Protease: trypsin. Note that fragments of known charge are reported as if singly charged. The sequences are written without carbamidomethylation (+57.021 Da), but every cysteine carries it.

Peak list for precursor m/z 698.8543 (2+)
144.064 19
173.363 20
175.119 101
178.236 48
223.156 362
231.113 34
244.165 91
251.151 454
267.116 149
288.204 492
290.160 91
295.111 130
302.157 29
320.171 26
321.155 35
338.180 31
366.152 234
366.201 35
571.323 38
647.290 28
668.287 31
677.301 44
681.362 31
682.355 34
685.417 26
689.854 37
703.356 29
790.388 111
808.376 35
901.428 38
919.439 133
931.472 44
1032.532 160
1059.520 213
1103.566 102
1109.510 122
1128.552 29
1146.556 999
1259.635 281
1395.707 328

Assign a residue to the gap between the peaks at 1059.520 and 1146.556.
The interval measures 87.036 and matches serine (S), residue mass 87.032.

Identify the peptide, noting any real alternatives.
HLSGACSLPADLR
Est. probability: 99%

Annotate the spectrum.
175.119 (y1); 223.156 (a2); 251.151 (b2); 288.204 (y2); 320.171 (b3-H2O); 338.180 (b3); 571.323 (y5); 689.854 (precursor-H2O^2+); 808.376 (b8-H2O); 931.472 (y8); 1059.520 (y10); 1109.510 (b11); 1128.552 (y11-H2O); 1146.556 (y11); 1259.635 (y12)